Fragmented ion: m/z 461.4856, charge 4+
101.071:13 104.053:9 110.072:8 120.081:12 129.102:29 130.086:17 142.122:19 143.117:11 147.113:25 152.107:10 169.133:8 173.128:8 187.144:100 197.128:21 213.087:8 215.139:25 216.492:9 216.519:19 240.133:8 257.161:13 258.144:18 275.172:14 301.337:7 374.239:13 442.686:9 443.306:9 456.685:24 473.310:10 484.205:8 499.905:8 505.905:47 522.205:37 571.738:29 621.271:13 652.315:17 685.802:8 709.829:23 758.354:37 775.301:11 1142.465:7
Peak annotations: y(1) +K = 147.113; y(2) +Q = 275.172; y(3) +V = 374.239; y(4) +V = 473.310; y(11)++ = 652.315; y(12)++ +D = 709.829; y(13)++ +P = 758.354; y(13)+++ = 505.905; b(2) +LT = 215.139; y(1)-H2O = 129.102; y(1)-NH3 = 130.086; y(2)-H2O = 257.161; y(2)-NH3 = 258.144; b(2)-H2O = 197.128; a(2) = 187.144; internal PD = 213.087; immonium Q = 101.071; immonium M = 104.053; immonium H = 110.072
Likeliest peptide: LTLPDTCRSDHMVVQK - confident
Modifications: none | Calculated monoisotopic mass: 1841.9128 Da | Explained intensity: 62% | Source protein: AP-3 complex subunit beta-2 (Ap3b2, Q9JME5) | Protein positions: 999-1014 | Taxon: Mus musculus | Measured neutral mass: 1841.913 Da | Order taken from the database: L1-T2, T6-M12

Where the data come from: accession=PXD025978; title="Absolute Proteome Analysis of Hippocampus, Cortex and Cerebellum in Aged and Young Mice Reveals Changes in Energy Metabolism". The sample originates from Mus musculus. Conditions of this sample: strain: C57BL/10J; extract: SDS lysate, MED FASP LysC and trypsin digest. For digestion, trypsin was used. These are HCD spectra acquired on Q Exactive HF.